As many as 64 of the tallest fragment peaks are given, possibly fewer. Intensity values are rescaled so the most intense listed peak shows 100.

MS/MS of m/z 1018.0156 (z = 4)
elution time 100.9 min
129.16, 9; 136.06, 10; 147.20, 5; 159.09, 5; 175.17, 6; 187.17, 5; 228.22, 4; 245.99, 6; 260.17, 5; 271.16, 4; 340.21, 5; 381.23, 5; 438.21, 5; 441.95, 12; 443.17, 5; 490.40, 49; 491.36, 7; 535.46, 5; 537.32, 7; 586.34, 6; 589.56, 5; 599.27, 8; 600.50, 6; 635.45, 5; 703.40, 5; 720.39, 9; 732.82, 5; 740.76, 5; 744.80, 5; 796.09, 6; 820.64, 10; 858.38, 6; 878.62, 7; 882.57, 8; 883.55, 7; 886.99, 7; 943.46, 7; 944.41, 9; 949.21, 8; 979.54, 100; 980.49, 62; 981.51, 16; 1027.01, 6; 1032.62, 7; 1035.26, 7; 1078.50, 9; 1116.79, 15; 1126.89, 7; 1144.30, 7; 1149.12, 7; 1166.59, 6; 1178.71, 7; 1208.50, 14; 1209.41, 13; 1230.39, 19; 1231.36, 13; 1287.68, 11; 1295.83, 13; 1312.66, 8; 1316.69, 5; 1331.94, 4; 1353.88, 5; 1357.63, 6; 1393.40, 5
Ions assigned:
mz,ion
147.20,y1 +K
260.17,y2 +I
599.27,y5 +PLE
882.57,y8 +PGE
441.95,y8++
979.54,y9 +P
490.40,y9++
1078.50,y10 +V
438.21,b4
537.32,b5 +V
1178.71,b11
703.40,b13++ +IN
796.09,b15++ +GQ
1035.26,b19++
1116.79,b20++ +Y
1295.83,b24++
129.16,y1-H2O
136.06,immonium Y
159.09,immonium W
980.49,y9 isotope
Peptide candidates: {"GHDKVPGAWTEINGQMVTFYGSTLLNSSVPPGEPLEIK": "good"}
Elemental formula: C183H282N46O57S | Intensity explained: 52% | Bond coverage: 14 of 37 | Source protein: Mitochondrial 10-formyltetrahydrofolate dehydrogenase (ALDH1L2, Q3SY69) | Protein positions: 248-285 | Species: Homo sapiens | Residues whose order the peaks leave open: G1-K4, P6-E11, I12-N13, G14-Q15, M16-F19, G21-L24, L25-S28, P31-E33, P34-E36

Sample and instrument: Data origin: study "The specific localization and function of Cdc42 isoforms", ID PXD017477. This sample is of Homo sapiens origin. Conditions of this sample: strain: HEK; material: cell lysate; extract: GFP-Trap immunoprecipitation, on-bead trypsin/LysC digest; time: 2 days after transfection. Protease: trypsin. Acquired on Orbitrap Fusion with HCD. Low-resolution MS/MS; allow 0.5 m/z on fragment masses.